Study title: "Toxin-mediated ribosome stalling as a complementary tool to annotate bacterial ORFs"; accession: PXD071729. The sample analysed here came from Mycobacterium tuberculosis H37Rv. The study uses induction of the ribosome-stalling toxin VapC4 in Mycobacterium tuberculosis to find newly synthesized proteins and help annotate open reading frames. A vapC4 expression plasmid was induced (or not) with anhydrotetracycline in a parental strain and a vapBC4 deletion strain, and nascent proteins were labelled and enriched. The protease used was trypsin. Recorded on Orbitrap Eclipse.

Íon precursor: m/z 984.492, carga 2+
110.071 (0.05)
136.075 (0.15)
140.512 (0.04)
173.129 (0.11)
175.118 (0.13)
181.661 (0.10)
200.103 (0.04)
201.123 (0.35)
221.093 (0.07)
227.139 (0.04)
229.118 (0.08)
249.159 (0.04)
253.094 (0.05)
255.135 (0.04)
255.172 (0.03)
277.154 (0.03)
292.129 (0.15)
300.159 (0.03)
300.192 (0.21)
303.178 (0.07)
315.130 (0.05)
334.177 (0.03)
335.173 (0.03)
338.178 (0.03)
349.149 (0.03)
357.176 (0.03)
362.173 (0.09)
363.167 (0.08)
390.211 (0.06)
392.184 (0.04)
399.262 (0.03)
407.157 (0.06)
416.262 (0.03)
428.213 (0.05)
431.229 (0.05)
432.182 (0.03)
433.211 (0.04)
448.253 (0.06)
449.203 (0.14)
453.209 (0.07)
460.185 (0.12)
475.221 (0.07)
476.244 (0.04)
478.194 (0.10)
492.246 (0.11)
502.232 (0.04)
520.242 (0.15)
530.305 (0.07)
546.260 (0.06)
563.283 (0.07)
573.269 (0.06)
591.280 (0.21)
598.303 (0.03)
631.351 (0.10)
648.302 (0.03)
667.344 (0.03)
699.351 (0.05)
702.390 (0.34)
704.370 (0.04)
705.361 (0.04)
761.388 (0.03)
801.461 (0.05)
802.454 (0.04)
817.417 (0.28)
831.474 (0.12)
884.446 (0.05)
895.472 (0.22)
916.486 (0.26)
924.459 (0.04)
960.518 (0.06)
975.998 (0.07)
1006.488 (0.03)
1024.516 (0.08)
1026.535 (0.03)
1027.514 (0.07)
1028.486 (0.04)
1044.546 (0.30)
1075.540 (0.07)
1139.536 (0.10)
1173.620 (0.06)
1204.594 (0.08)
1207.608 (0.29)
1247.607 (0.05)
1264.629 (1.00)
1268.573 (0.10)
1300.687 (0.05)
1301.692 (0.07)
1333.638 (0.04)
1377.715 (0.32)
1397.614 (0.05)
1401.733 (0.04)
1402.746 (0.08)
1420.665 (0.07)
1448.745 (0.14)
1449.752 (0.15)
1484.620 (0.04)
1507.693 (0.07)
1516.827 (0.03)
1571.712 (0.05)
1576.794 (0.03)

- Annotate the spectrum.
  y11 at 1264.629, a2 at 201.123, y6 at 702.390, y12 at 1377.715, y9 at 1044.546, y10 at 1207.608, y7 at 817.417, y8 at 916.486, b6 at 591.280, imm(Y) at 136.075, internal YQ at 292.129, b5 at 520.242, y13 M+1 at 1449.752, y13 at 1448.745, b4 at 449.203, y1 at 175.118, a5 at 492.246, y5 at 631.351, internal YGAA at 363.167, b2 at 229.118, b14-H2O at 1420.665, a6 at 563.283, y2 at 303.178, internal YG at 221.093, y9-NH3 at 1027.514, y4 at 530.305, b6-H2O at 573.269, y11-NH3 at 1247.607, internal IY-CO at 249.159, internal GAA at 200.103, b5-H2O at 502.232, b3 at 392.184, internal GYQ at 349.149, y3 at 416.262, y9-H2O at 1026.535, b8 at 761.388, internal IYG at 334.177, internal IY at 277.154

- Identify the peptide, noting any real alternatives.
  DIYGAALGYQVDATNLQR (firm)
Probably mixed in: SLVVSSEEDEPVTM[Oxidation]YLR, 2+, precursor 985.48. Ions: b3 at 300.192, b4 at 399.262, y4 at 598.303, y5 at 699.351, y7 at 895.472, y8 at 1024.516, y9 at 1139.536